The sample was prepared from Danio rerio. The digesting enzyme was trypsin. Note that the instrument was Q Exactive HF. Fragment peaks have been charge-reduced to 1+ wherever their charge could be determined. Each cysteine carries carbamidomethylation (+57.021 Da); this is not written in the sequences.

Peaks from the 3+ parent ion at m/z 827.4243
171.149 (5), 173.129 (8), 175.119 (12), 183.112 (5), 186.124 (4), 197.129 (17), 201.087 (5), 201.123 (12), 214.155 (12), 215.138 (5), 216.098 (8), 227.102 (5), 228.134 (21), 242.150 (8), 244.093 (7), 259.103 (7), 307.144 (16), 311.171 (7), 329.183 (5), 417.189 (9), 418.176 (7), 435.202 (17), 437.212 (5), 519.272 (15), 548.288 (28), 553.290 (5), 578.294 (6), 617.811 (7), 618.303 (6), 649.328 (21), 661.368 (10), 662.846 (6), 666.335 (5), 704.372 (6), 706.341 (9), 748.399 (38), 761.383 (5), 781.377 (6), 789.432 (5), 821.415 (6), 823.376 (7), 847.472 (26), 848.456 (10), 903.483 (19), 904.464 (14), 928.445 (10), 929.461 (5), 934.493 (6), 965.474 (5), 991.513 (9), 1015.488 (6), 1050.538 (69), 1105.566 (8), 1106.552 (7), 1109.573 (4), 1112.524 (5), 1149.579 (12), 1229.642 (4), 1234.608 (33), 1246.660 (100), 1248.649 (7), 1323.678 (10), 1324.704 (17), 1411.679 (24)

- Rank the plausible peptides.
  TPLHEAVVSGNEPVFNQLLQCK
Estimated confidence: near certain

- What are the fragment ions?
  307.144 (y2), 435.202 (y3), 548.288 (y4), 661.368 (y5), 789.432 (y6), 903.483 (y7), 1050.538 (y8), 1246.660 (y10), 578.294 (b5), 649.328 (b6), 748.399 (b7), 847.472 (b8), 934.493 (b9), 991.513 (b10), 1105.566 (b11), 553.290 (b11(2+)), 1234.608 (b12), 617.811 (b12(2+)), 666.335 (b13(2+)), 417.189 (y3-18), 418.176 (y3-17), 1229.642 (y10-17), 821.415 (precursor-18(3+)), 197.129 (PV internal), 201.087 (EA internal), 214.155 (QL-28 internal), 216.098 (NE-28 internal), 227.102 (EP internal), 242.150 (QL internal), 244.093 (NE internal), 259.103 (SGN internal), 437.212 (HEAV internal)

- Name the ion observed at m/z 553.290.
  The signal at m/z 553.290 is annotated b11(2+): the first 11 residues (TPLHEAVVSGN), charge 2+.

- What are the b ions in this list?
  b5, b6, b7, b8, b9, b10, b11, b12 and b13.

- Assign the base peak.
  Ion: y10. m/z: 1246.660. Corresponds to the last 10 residues (PVFNQLLQCK), charge 1+.